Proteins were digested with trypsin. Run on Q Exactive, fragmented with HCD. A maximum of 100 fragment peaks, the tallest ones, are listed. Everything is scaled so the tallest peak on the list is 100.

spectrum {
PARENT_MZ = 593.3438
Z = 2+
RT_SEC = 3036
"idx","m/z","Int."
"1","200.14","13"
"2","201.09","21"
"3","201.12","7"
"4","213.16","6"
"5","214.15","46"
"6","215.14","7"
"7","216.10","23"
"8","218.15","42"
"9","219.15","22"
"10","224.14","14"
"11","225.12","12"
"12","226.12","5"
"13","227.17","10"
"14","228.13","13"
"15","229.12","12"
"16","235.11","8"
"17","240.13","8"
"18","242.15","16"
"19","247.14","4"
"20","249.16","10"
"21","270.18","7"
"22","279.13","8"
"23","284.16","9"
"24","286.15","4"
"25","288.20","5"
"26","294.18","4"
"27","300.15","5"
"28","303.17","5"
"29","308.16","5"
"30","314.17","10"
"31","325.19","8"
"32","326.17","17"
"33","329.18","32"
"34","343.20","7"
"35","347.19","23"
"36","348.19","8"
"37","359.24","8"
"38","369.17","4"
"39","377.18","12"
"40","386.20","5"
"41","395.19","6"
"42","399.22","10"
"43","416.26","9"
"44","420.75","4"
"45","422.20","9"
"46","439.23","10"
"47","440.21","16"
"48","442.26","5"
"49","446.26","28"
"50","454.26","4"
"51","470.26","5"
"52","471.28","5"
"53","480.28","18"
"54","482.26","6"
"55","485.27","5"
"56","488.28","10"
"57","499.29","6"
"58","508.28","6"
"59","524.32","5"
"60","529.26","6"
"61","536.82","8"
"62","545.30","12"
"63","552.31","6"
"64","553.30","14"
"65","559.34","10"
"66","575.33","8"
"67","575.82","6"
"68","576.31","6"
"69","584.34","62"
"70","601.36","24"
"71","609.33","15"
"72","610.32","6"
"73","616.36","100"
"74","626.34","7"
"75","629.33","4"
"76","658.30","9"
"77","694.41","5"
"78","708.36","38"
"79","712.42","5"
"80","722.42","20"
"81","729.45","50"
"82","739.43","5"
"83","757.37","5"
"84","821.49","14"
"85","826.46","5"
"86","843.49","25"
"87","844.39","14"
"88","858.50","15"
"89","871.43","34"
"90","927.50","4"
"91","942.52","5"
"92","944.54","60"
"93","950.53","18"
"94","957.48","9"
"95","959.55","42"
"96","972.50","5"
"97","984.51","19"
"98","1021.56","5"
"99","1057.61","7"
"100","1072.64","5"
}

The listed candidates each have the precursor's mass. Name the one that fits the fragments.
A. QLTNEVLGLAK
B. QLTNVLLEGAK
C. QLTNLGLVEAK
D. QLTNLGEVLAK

Option C: QLTNLGLVEAK. Series b and y, matched ions: 7 for A, 7 for B, 11 for C and 9 for D.

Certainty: 99%
Annotated peaks:
200.14  y2-H2O
201.09  EA internal
201.12  y2-NH3
213.16  LV internal
214.15  a2
215.14  LT internal
216.10  TN internal
218.15  y2
224.14  b2-H2O
225.12  b2-NH3
228.13  NL internal
229.12  VE internal
242.15  b2
270.18  GLV internal
300.15  VEA internal
325.19  b3-H2O
326.17  b3-NH3
329.18  y3-H2O
343.20  b3
347.19  y3
386.20  TNLG internal
399.22  GLVE internal
439.23  b4-H2O
440.21  b4-NH3
442.26  LTNL internal
446.26  y4
552.31  b5-H2O
553.30  b5-NH3
559.34  y5
584.34  precursor-H2O++
609.33  b6-H2O
610.32  b6-NH3
616.36  y6
712.42  y7-NH3
722.42  b7-H2O
729.45  y7
821.49  b8-H2O
826.46  y8-NH3
843.49  y8
927.50  y9-NH3
944.54  y9
950.53  b9-H2O
1021.56  b10-H2O
1057.61  y10